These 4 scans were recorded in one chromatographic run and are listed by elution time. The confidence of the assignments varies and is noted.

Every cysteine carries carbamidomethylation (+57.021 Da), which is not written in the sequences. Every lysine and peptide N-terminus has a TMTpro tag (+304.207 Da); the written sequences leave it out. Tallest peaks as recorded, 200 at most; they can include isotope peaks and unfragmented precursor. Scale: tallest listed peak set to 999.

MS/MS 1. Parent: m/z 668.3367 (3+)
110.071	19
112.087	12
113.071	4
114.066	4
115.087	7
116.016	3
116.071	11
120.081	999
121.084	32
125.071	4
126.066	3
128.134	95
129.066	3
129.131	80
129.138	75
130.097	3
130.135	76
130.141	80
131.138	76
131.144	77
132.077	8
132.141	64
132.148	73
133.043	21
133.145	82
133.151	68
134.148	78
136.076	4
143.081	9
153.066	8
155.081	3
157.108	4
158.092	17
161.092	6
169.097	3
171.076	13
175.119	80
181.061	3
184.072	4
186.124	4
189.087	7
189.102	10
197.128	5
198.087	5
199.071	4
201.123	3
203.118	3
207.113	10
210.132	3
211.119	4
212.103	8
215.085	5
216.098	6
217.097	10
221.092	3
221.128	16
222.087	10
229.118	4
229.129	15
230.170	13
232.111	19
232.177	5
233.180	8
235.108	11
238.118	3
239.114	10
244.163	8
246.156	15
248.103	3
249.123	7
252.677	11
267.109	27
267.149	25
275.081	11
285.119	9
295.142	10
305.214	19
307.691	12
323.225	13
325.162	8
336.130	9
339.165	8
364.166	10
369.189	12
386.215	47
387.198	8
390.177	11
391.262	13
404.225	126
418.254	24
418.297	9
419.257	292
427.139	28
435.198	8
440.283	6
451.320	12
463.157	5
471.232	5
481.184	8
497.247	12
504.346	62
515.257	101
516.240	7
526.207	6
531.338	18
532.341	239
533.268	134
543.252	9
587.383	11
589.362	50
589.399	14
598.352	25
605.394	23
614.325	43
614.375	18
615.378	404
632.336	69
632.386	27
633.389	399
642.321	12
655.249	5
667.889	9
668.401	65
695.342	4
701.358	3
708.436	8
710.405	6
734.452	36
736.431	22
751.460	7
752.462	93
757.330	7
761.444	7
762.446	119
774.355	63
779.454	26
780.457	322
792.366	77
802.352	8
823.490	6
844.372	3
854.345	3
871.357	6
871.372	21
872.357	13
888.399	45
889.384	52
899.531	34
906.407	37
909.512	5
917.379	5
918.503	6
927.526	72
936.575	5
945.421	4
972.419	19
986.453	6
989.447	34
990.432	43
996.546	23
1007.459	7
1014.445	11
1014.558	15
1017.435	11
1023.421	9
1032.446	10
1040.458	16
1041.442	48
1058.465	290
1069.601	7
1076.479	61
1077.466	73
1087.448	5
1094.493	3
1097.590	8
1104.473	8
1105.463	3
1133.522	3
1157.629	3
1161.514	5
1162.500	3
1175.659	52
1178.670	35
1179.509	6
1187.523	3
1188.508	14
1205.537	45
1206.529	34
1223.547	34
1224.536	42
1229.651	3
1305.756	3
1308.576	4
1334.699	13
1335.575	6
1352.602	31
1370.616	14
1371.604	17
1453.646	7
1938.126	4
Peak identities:
* 112.087 = immonium R-NH3
* 120.081 = immonium F
* 121.084 = immonium F isotope
* 128.134 = reporter ion
* 129.131 = reporter ion
* 129.138 = reporter ion
* 130.135 = reporter ion
* 130.141 = reporter ion
* 131.138 = reporter ion
* 131.144 = reporter ion
* 132.141 = reporter ion
* 132.148 = reporter ion
* 133.043 = immonium C(cam)
* 133.145 = reporter ion
* 133.151 = reporter ion
* 134.148 = reporter ion
* 143.081 = internal ST(-18.01)-CO
* 153.066 = internal ST(-18.01)-H2O
* 157.108 = y1-H2O
* 158.092 = y1-NH3
* 171.076 = internal ST(-18.01)
* 175.119 = y1
* 198.087 = internal T(-18.01)N
* 201.123 = internal VE-CO
* 207.113 = internal FS-CO
* 217.097 = internal FS-H2O
* 221.128 = internal TF-CO
* 229.118 = internal VE
* 229.129 = y2-NH3
* 235.108 = internal FS
* 246.156 = y2
* 249.123 = internal TF
* 267.109 = internal ST(-18.01)N-H2O
* 267.149 = internal FF-CO
* 275.081 = internal NC
* 285.119 = internal ST(-18.01)N
* 295.142 = internal FF
* 305.214 = tag ion
* 386.215 = y4-H2O
* 387.198 = y4-NH3
* 391.262 = a1
* 404.225 = y4
* 419.257 = b1
* 504.346 = a2
* 515.257 = y5-H2O
* 516.240 = y5-NH3
* 532.341 = b2
* 533.268 = y5
* 605.394 = a3
* 614.325 = y6-H2O
* 615.378 = b3-H2O
* 632.336 = y6
* 633.389 = b3
* 752.462 = a4
* 762.446 = b4-H2O
* 774.355 = y7-H2O
* 780.457 = b4
* 792.366 = y7
* 888.399 = y8-H2O
* 889.384 = y8-NH3
* 899.531 = a5
* 906.407 = y8
* 909.512 = b5-H2O
* 927.526 = b5
* 972.419 = y9-NH3
* 989.447 = y9
* 996.546 = b6-H2O
* 1014.558 = b6
* 1058.465 = y10-H2O
* 1069.601 = a7
* 1076.479 = y10
* 1097.590 = b7
* 1205.537 = y11-H2O
* 1223.547 = y11
* 1352.602 = y12-H2O
* 1370.616 = y12
* 1453.646 = y13-H2O
Plausible peptides:
- NITFFST(-18.01)NCVEGTAR, probability 0.80
Precursor neutral mass: 2001.988 Da

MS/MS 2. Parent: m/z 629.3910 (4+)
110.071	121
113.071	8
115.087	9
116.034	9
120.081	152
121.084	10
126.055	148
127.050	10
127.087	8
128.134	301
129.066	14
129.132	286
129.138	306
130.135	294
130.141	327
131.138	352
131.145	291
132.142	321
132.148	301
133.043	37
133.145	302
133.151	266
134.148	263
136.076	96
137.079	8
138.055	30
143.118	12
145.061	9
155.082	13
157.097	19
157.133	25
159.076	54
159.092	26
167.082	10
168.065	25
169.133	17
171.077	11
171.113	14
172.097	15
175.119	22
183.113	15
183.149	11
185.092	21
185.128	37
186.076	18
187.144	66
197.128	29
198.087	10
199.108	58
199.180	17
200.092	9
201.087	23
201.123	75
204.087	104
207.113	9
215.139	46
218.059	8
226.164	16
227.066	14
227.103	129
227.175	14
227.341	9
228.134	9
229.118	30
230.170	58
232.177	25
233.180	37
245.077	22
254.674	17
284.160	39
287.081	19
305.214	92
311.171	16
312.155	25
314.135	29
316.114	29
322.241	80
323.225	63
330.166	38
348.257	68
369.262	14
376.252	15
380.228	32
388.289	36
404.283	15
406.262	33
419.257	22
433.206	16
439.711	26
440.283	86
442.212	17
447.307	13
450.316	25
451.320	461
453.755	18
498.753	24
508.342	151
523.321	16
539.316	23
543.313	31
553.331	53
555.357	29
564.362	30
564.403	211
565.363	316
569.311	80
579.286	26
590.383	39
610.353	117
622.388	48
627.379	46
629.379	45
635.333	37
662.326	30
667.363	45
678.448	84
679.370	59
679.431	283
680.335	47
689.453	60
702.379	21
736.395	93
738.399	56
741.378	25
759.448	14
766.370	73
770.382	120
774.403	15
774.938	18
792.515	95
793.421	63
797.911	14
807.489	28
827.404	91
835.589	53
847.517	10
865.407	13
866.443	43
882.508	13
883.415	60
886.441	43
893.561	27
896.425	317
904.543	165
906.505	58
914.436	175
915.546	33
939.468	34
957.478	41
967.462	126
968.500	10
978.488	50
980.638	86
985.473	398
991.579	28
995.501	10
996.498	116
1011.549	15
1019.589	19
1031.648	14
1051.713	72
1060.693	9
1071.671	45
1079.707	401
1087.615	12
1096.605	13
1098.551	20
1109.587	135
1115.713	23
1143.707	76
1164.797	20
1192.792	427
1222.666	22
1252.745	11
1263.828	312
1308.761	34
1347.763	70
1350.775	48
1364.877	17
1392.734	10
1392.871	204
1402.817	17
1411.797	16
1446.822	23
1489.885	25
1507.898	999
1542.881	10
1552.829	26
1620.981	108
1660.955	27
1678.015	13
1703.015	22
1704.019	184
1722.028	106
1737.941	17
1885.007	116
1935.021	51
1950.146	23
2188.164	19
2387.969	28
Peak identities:
* 128.134 = reporter ion
* 129.132 = reporter ion
* 129.138 = reporter ion
* 130.135 = reporter ion
* 130.141 = reporter ion
* 131.138 = reporter ion
* 131.145 = reporter ion
* 132.142 = reporter ion
* 132.148 = reporter ion
* 133.145 = reporter ion
* 133.151 = reporter ion
* 134.148 = reporter ion
* 226.164 = y1^2
* 305.214 = tag ion
* 312.155 = internal DLT-H2O
* 316.114 = internal AED
* 330.166 = internal DLT
* 369.262 = b1^2
* 447.307 = b3^2
* 451.320 = y1
* 564.403 = y2
* 679.431 = y3
* 792.515 = y4
* 893.561 = y5
* 980.638 = b4
* 1051.713 = a5
* 1079.707 = b5
* 1164.797 = a6
* 1192.792 = b6
* 1263.828 = b7
* 1364.877 = a8
* 1392.871 = b8
* 1489.885 = b9-H2O
* 1507.898 = b9
* 1620.981 = b10
* 1704.019 = b11-H2O
* 1722.028 = b11
* 1950.146 = b13
Plausible peptides:
- KVGSVLAEDLTLDLK via the M+1 peak, probability 0.99
Intensity explained: 52%; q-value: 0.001; From protein: Adenomatous polyposis coli protein (Apc, P70478); Species: Rattus norvegicus; Precursor neutral mass: 2513.535 Da (M+1 peak)

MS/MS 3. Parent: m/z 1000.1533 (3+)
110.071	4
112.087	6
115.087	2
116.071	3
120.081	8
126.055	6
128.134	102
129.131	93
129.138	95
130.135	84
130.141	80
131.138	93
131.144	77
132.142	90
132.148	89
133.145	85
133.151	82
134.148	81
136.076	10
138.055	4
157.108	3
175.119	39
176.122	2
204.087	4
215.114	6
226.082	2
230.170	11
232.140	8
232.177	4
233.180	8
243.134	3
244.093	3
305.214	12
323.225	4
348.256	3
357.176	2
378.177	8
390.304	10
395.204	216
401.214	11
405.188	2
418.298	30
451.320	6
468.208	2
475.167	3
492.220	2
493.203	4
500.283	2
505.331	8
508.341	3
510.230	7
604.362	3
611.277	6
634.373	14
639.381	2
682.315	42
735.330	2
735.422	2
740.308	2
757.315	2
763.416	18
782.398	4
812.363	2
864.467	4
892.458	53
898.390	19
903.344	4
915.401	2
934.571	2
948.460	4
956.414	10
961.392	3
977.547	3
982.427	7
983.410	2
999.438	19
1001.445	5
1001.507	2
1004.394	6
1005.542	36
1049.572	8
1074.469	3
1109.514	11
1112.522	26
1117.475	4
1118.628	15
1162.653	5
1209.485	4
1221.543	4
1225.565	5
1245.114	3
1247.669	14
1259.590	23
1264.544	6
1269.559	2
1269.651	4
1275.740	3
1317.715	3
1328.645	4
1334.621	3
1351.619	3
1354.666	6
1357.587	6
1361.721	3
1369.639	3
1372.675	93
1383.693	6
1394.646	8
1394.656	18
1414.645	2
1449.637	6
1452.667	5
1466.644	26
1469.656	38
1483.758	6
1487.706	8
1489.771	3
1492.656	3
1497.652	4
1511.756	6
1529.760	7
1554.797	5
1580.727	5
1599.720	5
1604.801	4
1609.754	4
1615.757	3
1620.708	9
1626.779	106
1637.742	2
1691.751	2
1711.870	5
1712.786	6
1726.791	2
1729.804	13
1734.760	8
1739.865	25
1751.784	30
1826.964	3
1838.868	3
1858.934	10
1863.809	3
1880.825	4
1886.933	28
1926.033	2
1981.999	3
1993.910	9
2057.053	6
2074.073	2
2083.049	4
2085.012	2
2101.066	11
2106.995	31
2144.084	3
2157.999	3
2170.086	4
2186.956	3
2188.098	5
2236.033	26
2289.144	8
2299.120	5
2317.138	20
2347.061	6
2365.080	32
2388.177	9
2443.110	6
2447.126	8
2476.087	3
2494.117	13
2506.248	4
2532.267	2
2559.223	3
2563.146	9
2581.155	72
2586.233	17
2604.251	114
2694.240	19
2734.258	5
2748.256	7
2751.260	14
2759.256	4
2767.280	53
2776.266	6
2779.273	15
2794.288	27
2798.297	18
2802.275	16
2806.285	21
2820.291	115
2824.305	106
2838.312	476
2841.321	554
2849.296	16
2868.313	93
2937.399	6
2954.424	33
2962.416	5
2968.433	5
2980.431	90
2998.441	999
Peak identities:
* 112.087 = immonium R-NH3
* 120.081 = immonium F
* 128.134 = reporter ion
* 129.131 = reporter ion
* 129.138 = reporter ion
* 130.135 = reporter ion
* 130.141 = reporter ion
* 131.138 = reporter ion
* 131.144 = reporter ion
* 132.142 = reporter ion
* 132.148 = reporter ion
* 133.145 = reporter ion
* 133.151 = reporter ion
* 134.148 = reporter ion
* 136.076 = immonium Y
* 157.108 = y1-H2O
* 175.119 = y1
* 176.122 = y1 isotope
* 215.114 = y2-NH3
* 232.140 = y2
* 305.214 = tag ion
* 357.176 = internal QDL
* 378.177 = y3-NH3
* 390.304 = a1
* 395.204 = y3
* 418.298 = b1
* 475.167 = internal SEEE
* 492.220 = y4-H2O
* 493.203 = y4-NH3
* 505.331 = b2
* 510.230 = y4
* 611.277 = y5
* 634.373 = b3
* 682.315 = y6
* 735.422 = a4
* 763.416 = b4
* 864.467 = a5
* 892.458 = b5
* 898.390 = y8
* 977.547 = a6
* 1005.542 = b6
* 1109.514 = y19-H2O^2
* 1112.522 = y10
* 1118.628 = b7
* 1259.590 = y11
* 1269.651 = b8
* 1354.666 = y12-H2O
* 1372.675 = y12
* 1383.693 = b9
* 1483.758 = a10
* 1487.706 = y13
* 1511.756 = b10
* 1609.754 = b11-NH3
* 1615.757 = y14
* 1626.779 = b11
* 1711.870 = a12
* 1712.786 = y15-NH3
* 1729.804 = y15
* 1739.865 = b12
* 1858.934 = a13
* 1863.809 = y16-NH3
* 1880.825 = y16
* 1886.933 = b13
* 1981.999 = b14-H2O
* 1993.910 = y17
* 2083.049 = b15-H2O
* 2101.066 = b15
* 2106.995 = y18
* 2170.086 = b16-H2O
* 2188.098 = b16
* 2236.033 = y19
* 2289.144 = a17
* 2299.120 = b17-H2O
* 2317.138 = b17
* 2347.061 = y20-H2O
* 2365.080 = y20
* 2388.177 = b18
* 2494.117 = y21
* 2563.146 = y22-H2O
* 2581.155 = y22
* 2586.233 = b20-H2O
* 2604.251 = b20
* 2998.441 = prec
Plausible peptides:
- LSEEEILENQDLFLTSEATDYGR plus a sodium ion in place of a proton (+21.982 Da), site not determined, probability 0.90
From protein: Reticulocalbin-2 (Rcn2, Q62703); Species: Rattus norvegicus; Precursor neutral mass: 2997.438 Da

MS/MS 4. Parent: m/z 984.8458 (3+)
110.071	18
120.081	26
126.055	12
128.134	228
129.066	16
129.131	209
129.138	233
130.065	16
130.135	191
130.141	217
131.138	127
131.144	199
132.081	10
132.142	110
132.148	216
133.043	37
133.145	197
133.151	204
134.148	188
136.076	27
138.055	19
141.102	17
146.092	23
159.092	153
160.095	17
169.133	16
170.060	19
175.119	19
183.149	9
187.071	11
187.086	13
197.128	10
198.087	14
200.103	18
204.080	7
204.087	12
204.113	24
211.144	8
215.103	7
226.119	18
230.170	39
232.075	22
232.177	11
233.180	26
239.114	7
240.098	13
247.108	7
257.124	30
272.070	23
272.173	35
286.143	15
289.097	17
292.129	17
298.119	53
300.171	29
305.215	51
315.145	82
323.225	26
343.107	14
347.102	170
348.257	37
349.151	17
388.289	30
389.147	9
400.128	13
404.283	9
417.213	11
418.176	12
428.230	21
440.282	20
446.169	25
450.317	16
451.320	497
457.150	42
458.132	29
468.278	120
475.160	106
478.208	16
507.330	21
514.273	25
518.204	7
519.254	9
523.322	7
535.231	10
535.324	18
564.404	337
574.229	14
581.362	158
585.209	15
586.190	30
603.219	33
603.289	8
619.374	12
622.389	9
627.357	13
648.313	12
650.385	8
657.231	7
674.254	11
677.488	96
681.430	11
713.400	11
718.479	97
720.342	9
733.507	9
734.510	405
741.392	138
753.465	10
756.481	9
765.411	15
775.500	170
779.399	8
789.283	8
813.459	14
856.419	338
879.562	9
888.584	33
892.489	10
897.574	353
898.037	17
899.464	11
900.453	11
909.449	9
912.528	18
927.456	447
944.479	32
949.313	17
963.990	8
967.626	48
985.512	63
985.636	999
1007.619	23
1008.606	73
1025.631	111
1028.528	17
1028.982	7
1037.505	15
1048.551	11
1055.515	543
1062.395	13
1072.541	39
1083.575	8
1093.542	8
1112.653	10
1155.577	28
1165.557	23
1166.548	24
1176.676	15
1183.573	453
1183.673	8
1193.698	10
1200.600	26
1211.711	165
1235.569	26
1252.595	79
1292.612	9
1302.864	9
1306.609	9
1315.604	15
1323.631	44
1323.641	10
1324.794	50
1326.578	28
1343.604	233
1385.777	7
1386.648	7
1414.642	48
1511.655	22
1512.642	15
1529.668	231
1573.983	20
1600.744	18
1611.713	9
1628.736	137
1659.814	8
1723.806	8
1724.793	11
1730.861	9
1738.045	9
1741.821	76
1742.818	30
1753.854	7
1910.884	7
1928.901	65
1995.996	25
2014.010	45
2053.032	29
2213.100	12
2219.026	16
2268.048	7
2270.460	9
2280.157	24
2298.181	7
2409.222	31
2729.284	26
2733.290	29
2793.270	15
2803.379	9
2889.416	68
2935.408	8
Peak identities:
* 128.134 = reporter ion
* 129.131 = reporter ion
* 129.138 = reporter ion
* 130.135 = reporter ion
* 130.141 = reporter ion
* 131.138 = reporter ion
* 131.144 = reporter ion
* 132.142 = reporter ion
* 132.148 = reporter ion
* 133.043 = immonium C(cam)
* 133.145 = reporter ion
* 133.151 = reporter ion
* 134.148 = reporter ion
* 136.076 = immonium Y
* 159.092 = immonium W
* 160.095 = immonium W isotope
* 187.071 = internal DA
* 200.103 = internal AQ
* 204.080 = internal CA-CO
* 215.103 = internal DV
* 232.075 = internal CA
* 257.124 = internal QQ
* 289.097 = internal QC
* 292.129 = internal QY
* 300.171 = internal IW
* 305.215 = tag ion
* 315.145 = internal WQ
* 347.102 = internal CDA
* 349.151 = internal QYG
* 389.147 = internal LCD
* 428.230 = internal IWQ
* 440.282 = a1
* 446.169 = internal CADV
* 451.320 = y1
* 468.278 = b1
* 475.160 = internal CDAQ
* 478.208 = internal WQY
* 535.231 = internal WQYG
* 564.404 = y2
* 581.362 = b2
* 677.488 = y3
* 713.400 = a3
* 734.510 = y4
* 741.392 = b3
* 856.419 = b4
* 897.574 = y5
* 899.464 = a5
* 909.449 = b5-H2O
* 927.456 = b5
* 1008.606 = y6-NH3
* 1025.631 = y6
* 1037.505 = b6-H2O
* 1055.515 = b6
* 1155.577 = a7
* 1165.557 = b7-H2O
* 1166.548 = b7-NH3
* 1183.573 = b7
* 1211.711 = y7
* 1315.604 = a8
* 1324.794 = y8
* 1326.578 = b8-NH3
* 1343.604 = b8
* 1386.648 = a9
* 1414.642 = b9
* 1511.655 = b10-H2O
* 1529.668 = b10
* 1600.744 = a11
* 1611.713 = b11-NH3
* 1628.736 = b11
* 1723.806 = b12-H2O
* 1724.793 = b12-NH3
* 1741.821 = b12
* 1742.818 = b12 isotope
* 1910.884 = b13-NH3
* 2219.026 = b15
Plausible peptides:
- YLCDAQQCADVIWQYGLLK, probability 0.99
Intensity explained: 71%; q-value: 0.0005; From protein: Glutathione S-transferase LANCL1 (Lancl1, Q9QX69); Species: Rattus norvegicus; Precursor neutral mass: 2951.516 Da; Termini: one end was not made by the enzyme

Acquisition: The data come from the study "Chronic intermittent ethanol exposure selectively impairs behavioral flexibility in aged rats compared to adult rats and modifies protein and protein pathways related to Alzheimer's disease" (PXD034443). This one is from Rattus norvegicus. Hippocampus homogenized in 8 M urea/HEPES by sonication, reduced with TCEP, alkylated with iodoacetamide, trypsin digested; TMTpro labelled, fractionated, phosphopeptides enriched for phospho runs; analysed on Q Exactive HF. The sample: material: hippocampus; time: aged (70 weeks old at start); tmt mix: ethanol gavage and water gavage rats; fraction: 10. Protease used: trypsin. Instrument = Q Exactive HF.